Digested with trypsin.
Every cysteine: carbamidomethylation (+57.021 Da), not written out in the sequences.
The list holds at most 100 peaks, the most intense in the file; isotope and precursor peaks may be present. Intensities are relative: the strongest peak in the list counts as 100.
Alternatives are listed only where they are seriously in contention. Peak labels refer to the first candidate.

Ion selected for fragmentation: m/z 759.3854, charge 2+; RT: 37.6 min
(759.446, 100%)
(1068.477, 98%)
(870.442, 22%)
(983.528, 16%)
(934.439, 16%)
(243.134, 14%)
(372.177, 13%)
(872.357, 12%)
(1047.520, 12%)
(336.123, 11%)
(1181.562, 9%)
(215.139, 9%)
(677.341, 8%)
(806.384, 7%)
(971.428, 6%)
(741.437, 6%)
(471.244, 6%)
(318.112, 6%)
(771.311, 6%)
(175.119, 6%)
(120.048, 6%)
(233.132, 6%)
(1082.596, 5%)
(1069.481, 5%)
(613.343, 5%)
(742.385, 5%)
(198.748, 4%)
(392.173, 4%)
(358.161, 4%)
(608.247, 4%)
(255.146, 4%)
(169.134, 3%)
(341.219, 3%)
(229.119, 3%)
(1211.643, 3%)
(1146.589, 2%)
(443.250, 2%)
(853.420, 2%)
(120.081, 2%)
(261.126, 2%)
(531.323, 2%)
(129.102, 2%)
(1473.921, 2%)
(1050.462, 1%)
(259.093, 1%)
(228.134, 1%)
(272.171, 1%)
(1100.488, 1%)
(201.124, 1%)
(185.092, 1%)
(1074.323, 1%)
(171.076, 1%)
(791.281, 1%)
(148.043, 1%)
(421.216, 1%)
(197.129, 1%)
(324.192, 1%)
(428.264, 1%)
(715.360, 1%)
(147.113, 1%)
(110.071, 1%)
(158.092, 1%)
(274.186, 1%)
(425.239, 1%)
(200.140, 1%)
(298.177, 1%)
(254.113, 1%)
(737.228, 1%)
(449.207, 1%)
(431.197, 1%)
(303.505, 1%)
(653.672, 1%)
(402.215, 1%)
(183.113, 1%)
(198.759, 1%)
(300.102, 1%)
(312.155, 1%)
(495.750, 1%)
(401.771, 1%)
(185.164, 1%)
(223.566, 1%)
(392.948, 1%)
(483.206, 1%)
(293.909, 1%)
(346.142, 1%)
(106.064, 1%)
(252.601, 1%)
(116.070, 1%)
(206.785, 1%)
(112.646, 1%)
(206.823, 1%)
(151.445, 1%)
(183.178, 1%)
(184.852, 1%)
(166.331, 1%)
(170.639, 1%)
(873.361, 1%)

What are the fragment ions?
| m/z | ion |
|---|---|
| 175.119 | y1 +R |
| 274.186 | y2 +V |
| 421.216 | y3 +M(ox) |
| 677.341 | y6 +GQA |
| 806.384 | y7 +E |
| 934.439 | y8 +Q |
| 1047.520 | y9 +I |
| 1146.589 | y10 +V |
| 243.134 | b2 +IE |
| 372.177 | b3 +E |
| 471.244 | b4 +V |
| 158.092 | y1-NH3 |
| 428.264 | y4-CH4SO |
| 613.343 | y6-CH4SO |
| 742.385 | y7-CH4SO |
| 870.442 | y8-CH4SO |
| 983.528 | y9-CH4SO |
| 1082.596 | y10-CH4SO |
| 1211.643 | y11-CH4SO |
| 215.139 | a2 |
| 443.250 | a4 |
| 341.219 | VIQ internal |
| 358.161 | EEV internal |

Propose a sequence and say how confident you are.
IEEVIQEGQAM(ox)VR
Estimated confidence: 0.99
Other contenders: none in contention
Apparently also in the isolation window: STM(ox)LPVTYSEGCR, charge 2, m/z 758.84; its peaks: b3 336.123, y3 392.173, b4 449.207, y5 608.247, y6 771.311, y7 872.357, y8 971.428, y9 1068.477, y10 1181.562